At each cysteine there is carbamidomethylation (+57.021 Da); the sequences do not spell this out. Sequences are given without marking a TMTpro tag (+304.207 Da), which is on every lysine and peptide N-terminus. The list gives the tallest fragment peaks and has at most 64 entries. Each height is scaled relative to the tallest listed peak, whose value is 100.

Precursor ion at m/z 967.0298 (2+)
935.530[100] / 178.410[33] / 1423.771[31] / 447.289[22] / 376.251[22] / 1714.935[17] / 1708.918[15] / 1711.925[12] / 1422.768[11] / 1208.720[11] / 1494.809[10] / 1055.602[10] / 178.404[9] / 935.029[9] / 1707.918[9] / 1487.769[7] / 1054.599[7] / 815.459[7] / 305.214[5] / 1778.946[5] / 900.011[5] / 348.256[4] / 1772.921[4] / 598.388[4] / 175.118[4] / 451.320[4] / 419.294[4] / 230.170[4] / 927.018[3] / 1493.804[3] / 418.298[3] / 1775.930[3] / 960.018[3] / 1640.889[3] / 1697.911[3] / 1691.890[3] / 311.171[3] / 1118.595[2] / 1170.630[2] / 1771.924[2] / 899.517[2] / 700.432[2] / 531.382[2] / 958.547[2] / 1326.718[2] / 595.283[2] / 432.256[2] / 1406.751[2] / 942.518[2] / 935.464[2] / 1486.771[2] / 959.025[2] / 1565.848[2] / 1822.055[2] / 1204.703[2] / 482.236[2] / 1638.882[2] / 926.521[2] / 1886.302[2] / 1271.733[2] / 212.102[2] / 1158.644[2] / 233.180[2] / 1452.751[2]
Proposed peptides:
  AAPGVDLTQLLNNM[Oxidation]R [60%]
  something else [40%]
Neutral mass: 1932.045 Da
Peak labels: 175.118 y1 | 305.214 cleaved tag | 348.256 a1 | 376.251 b1 | 419.294 a2 | 447.289 b2 | 700.432 b5 | 815.459 b6 | 935.029 precursor-CH4SO(2+) | 1054.599 y9-CH4SO | 1118.595 y9 | 1422.768 y13-CH4SO | 1486.771 y13 | 1493.804 y14-CH4SO

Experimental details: Sample origin: Homo sapiens. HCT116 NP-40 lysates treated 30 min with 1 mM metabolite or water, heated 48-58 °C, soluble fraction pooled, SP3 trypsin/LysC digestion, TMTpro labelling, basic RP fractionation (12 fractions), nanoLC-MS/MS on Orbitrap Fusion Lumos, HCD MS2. Sample details: strain: HCT116; material: cell lysate; extract: soluble fraction after 48-58 °C heat gradient; multiplexed treatments: water control, O-acetyl-ADP-ribose, ADP-ribose, nicotinamide, NAD, AMP (1 mM each). The digesting enzyme was trypsin. Tandem mass spectra were obtained on Orbitrap Fusion Lumos by means of HCD fragmentation.